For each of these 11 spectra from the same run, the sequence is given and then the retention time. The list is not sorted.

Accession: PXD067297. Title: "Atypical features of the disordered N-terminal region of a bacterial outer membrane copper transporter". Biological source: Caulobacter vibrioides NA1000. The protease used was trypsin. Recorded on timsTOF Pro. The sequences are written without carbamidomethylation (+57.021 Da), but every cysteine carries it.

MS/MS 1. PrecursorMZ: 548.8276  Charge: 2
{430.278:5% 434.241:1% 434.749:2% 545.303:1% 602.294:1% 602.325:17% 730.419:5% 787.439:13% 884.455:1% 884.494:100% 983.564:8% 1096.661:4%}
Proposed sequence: IVPGKGDLAAR (high)
Fragment ions:
y9	884.494
y6	602.325
y8	787.439
y10	983.564
y4	430.278
y7	730.419
y9-NH3++	434.241
y5	545.303
RT (min): 16.3

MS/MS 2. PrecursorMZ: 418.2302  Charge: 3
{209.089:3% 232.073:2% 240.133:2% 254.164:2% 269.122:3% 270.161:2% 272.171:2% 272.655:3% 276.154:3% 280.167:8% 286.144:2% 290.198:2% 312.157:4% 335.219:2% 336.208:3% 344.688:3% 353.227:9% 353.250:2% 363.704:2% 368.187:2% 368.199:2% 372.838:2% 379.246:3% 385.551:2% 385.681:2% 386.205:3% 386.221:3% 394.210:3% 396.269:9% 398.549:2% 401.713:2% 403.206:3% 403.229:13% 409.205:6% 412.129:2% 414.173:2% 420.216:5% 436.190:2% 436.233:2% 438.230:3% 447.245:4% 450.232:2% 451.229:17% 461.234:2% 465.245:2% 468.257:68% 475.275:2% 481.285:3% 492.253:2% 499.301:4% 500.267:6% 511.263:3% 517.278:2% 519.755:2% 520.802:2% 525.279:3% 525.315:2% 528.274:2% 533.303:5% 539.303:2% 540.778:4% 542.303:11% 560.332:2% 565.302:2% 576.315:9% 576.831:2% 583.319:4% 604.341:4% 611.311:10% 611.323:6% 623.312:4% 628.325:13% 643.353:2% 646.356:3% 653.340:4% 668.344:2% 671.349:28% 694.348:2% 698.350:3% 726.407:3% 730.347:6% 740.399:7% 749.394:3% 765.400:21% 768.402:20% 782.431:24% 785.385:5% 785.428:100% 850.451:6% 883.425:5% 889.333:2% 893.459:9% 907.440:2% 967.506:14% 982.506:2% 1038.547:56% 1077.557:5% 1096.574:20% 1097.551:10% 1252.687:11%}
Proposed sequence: RPVDPERVER (high)
Fragment ions:
y6	785.428
b4	468.257
y5-NH3	671.349
y6-NH3	768.402
y9	1096.574
b4-NH3	451.229
y3	403.229
y4-NH3	542.303
internal PERVE	611.311
b3	353.227
y4++	280.167
y8++	500.267
internal PVDP	409.205
b7	850.451
y7-NH3	883.425
internal PVD	312.157
y5++	344.688
y3-NH3	386.205
b3-NH3	336.208
b2	254.164
b5	565.302
b6	694.348
b3-H2O	335.219
y8-NH3	982.506
RT (min): 10.9

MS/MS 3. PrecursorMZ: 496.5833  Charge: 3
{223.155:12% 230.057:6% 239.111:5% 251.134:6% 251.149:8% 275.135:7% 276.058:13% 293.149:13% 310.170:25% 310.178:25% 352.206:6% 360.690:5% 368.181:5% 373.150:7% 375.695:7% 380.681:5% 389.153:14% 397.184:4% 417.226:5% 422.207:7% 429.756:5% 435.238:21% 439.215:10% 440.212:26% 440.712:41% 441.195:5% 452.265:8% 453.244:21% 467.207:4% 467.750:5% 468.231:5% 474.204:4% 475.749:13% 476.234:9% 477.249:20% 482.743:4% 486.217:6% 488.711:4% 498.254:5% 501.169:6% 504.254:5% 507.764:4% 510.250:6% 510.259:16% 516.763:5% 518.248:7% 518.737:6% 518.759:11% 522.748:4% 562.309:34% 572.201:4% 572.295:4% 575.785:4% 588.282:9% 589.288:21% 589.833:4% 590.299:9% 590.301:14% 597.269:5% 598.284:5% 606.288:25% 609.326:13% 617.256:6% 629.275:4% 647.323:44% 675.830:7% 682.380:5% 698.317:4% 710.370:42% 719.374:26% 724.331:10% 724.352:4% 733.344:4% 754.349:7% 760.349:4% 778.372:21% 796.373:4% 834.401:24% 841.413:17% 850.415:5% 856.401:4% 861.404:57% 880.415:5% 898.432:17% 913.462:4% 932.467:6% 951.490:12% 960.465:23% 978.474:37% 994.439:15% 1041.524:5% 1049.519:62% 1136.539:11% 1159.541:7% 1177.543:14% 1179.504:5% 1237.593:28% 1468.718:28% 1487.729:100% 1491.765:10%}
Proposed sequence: HLTTHGMTVAEYK (high)
Fragment ions:
precursor	1487.729
b10	1049.519
b8-H2O	861.404
b6	647.323
y6	710.370
y8-H2O++	440.712
b9	978.474
a5	562.309
y11	1237.593
b8++	440.212
y2	310.178
b9-H2O	960.465
b7	778.372
b4-H2O	435.238
b4	453.244
y7	841.413
y8	898.432
y4	510.259
b5	590.301
y2-NH3	293.149
y5	609.326
a2	223.155
y10	1136.539
y3	439.215
b2	251.149
y12++	675.830
y9++	518.248
internal TH	239.111
b7-H2O++	380.681
y8-H2O	880.415
b7-H2O	760.349
b5-H2O	572.295
internal TTHG	397.184
RT (min): 18.2

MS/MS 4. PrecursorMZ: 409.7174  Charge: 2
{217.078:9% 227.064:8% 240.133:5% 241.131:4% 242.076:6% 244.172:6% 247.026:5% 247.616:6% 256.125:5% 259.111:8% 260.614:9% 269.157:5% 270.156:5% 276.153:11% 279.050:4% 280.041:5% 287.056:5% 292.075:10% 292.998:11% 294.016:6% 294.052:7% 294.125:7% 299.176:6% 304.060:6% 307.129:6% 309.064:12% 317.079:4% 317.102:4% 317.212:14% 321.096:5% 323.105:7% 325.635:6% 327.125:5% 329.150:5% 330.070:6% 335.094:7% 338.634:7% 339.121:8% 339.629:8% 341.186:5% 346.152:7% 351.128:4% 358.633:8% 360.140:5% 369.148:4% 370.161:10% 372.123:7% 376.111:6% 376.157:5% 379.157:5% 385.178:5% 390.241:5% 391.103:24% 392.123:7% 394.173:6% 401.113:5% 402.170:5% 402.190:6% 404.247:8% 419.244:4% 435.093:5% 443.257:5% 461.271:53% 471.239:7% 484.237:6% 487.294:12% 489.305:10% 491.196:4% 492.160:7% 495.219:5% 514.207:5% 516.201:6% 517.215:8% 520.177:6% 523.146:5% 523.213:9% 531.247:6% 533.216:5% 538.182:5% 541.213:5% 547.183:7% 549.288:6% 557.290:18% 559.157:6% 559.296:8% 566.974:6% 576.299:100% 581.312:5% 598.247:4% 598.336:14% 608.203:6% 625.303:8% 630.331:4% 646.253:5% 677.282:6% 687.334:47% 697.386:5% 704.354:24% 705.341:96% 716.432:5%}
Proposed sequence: LEDGSGLK (high)
Fragment ions:
y6	576.299
y7	705.341
y5	461.271
y7-H2O	687.334
y4	404.247
y5-H2O	443.257
RT (min): 12.9

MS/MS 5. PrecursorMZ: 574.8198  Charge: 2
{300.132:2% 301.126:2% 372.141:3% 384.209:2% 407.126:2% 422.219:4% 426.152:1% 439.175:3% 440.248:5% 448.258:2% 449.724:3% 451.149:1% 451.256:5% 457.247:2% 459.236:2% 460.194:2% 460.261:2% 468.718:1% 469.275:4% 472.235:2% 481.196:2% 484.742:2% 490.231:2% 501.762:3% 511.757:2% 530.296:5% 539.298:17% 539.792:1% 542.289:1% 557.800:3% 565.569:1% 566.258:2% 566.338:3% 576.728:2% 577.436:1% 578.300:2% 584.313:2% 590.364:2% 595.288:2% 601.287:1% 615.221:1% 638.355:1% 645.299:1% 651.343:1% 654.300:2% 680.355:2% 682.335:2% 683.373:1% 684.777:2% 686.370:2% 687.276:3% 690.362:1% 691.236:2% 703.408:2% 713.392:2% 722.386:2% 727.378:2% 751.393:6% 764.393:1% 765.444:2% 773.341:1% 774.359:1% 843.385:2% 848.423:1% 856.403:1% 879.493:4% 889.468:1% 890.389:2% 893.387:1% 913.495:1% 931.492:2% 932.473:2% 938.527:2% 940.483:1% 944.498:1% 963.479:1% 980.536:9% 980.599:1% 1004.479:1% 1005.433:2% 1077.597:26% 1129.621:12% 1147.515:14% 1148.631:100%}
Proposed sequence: APTKADVFTAK (high)
Fragment ions:
precursor	1148.631
y10	1077.597
y10++	539.298
y9	980.536
y7	751.393
y10-H2O++	530.296
y8++	440.248
b5	469.275
y8	879.493
b10++	501.762
b9-H2O++	457.247
y4-H2O	448.258
y6	680.355
b6	584.313
b9	931.492
b7	683.373
b9-H2O	913.495
RT (min): 17.5

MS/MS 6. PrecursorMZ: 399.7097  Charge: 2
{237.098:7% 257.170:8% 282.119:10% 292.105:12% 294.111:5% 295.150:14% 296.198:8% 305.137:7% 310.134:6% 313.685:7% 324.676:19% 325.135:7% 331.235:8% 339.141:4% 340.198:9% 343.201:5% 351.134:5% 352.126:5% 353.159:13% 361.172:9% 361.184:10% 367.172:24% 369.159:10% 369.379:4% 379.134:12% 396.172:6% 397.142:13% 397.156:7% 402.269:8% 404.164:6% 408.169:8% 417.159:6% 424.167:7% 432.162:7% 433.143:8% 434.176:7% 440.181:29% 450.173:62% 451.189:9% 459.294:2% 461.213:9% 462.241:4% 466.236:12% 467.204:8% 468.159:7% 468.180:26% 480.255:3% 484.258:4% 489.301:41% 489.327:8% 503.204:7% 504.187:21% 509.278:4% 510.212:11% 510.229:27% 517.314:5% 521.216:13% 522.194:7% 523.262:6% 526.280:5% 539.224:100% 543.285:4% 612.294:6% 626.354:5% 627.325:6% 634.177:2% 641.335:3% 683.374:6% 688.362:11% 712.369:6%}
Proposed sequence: DGHSAALK (high)
Fragment ions:
b6	539.224
b5-H2O	450.173
y5	489.301
b5	468.180
internal HSAA	367.172
b4	397.142
b6-H2O	521.216
b3-H2O	292.105
b4-H2O	379.134
a3	282.119
y3	331.235
y4	402.269
y6++	313.685
y7	683.374
y6	626.354
RT (min): 3.0

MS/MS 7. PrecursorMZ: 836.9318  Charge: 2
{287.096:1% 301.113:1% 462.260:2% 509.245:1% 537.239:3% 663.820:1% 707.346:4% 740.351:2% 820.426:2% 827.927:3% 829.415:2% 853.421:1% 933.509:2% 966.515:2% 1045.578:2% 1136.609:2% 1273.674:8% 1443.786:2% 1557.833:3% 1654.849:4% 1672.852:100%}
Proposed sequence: DNGLHGLIIYDDLSK (high)
Fragment ions:
precursor	1672.852
y11	1273.674
b7	707.346
y14	1557.833
b5	537.239
precursor-H2O++	827.927
y8	966.515
y6	740.351
y10	1136.609
b8	820.426
y4	462.260
b9	933.509
y13	1443.786
b3	287.096
a5	509.245
y7	853.421
b12++	663.820
RT (min): 43.3

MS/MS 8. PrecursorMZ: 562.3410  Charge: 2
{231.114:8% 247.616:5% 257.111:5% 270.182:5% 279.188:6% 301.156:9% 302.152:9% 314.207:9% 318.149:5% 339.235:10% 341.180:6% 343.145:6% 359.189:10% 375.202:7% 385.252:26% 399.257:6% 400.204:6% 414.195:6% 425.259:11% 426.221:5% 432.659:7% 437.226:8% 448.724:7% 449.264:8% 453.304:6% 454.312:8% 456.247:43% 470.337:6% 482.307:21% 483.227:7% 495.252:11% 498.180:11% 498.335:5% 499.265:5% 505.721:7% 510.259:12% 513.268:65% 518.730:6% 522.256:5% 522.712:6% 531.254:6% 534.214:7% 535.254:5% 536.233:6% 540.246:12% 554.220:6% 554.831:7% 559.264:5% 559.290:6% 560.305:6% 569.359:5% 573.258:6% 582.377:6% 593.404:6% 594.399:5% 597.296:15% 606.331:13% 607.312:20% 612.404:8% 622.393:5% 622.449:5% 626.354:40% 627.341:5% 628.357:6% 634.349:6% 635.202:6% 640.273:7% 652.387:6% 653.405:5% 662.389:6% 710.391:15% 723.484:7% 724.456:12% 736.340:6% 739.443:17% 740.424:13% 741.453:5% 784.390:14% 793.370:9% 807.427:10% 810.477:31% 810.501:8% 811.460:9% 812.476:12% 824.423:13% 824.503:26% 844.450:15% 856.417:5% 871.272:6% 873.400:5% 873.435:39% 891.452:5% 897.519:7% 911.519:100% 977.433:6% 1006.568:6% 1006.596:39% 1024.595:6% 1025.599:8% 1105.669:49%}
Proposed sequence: VLTALIGPPDK (high)
Fragment ions:
y9	911.519
y5	513.268
y4	456.247
y6	626.354
y10-H2O	1006.596
y8	810.477
b4	385.252
y7	739.443
y5-H2O	495.252
y3	359.189
b3	314.207
a5	470.337
b6-H2O	593.404
y3-H2O	341.180
y10	1024.595
b5	498.335
RT (min): 36.5

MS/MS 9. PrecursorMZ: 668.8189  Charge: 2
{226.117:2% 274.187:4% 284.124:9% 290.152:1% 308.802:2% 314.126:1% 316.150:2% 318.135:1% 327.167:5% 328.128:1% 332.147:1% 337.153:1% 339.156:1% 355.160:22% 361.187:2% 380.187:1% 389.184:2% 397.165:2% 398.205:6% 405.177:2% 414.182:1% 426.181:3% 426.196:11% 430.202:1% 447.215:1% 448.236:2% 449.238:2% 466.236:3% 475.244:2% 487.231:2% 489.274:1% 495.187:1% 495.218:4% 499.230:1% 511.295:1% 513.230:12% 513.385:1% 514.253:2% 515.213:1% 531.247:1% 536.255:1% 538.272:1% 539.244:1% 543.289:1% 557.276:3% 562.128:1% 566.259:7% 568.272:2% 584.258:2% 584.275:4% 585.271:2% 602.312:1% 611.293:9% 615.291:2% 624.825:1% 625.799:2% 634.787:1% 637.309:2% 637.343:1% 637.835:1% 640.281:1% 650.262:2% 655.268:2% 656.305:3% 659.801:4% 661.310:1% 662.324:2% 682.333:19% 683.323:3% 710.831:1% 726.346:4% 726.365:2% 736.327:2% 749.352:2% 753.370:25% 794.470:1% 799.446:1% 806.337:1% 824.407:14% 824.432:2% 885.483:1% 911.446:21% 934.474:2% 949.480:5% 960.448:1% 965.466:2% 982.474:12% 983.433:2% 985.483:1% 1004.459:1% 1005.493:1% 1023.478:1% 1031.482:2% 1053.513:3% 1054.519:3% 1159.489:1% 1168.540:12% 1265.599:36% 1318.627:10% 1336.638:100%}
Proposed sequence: APDAASAAAYAAMR (high)
Fragment ions:
precursor	1336.638
y13	1265.599
y7	753.370
b4	355.160
y9	911.446
y6	682.333
y8	824.407
y10	982.474
b6	513.230
y12	1168.540
b5	426.196
y5	611.293
b3	284.124
b7-H2O	566.259
a5	398.205
a4	327.167
precursor-H2O++	659.801
b6-H2O	495.218
b7	584.275
b9	726.346
y11 isotope	1054.519
y11	1053.513
y4	448.236
y10-NH3	965.466
b12	1031.482
b11	960.448
b4-H2O	337.153
y9-H2O++	447.215
RT (min): 28.2

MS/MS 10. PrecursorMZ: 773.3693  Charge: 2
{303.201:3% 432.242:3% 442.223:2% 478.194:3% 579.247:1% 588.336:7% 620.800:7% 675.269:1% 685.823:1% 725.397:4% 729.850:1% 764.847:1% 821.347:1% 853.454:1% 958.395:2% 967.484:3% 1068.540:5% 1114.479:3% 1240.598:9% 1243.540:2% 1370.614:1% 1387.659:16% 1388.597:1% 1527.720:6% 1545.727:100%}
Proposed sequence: SAFGDTNQHGVEGVK (high)
Fragment ions:
precursor	1545.727
y13	1387.659
y12	1240.598
y6	588.336
y12++	620.800
y10	1068.540
y7	725.397
y9	967.484
b5	478.194
y4	432.242
b11	1114.479
y3	303.201
b9	958.395
b12	1243.540
y8	853.454
y13-NH3	1370.614
b7-H2O	675.269
b6	579.247
precursor-NH3++	764.847
b8	821.347
y14++	729.850
y13-NH3++	685.823
RT (min): 18.0

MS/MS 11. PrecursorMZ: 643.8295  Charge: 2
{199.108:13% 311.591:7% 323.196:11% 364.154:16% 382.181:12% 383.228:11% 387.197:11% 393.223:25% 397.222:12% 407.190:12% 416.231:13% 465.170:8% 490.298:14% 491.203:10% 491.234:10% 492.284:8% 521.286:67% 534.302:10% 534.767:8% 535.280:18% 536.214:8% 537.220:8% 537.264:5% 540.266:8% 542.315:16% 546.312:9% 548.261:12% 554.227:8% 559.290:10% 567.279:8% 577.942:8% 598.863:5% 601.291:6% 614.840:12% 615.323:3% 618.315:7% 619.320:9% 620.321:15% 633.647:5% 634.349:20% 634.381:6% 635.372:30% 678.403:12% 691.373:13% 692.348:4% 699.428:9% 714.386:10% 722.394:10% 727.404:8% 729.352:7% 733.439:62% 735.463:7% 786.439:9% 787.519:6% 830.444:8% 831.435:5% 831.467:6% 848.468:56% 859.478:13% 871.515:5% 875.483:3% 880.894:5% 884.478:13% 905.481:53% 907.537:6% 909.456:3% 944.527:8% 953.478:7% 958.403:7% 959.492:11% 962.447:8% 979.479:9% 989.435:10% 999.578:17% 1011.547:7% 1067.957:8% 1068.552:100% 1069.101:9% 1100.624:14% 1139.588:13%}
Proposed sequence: FAYGDVLQAFR (high)
Fragment ions:
y9	1068.552
y4	521.286
y6	733.439
y7	848.468
y8	905.481
y3	393.223
y10	1139.588
b3	382.181
y7-H2O	830.444
b5-H2O	536.214
b5	554.227
y7-NH3	831.435
RT (min): 47.9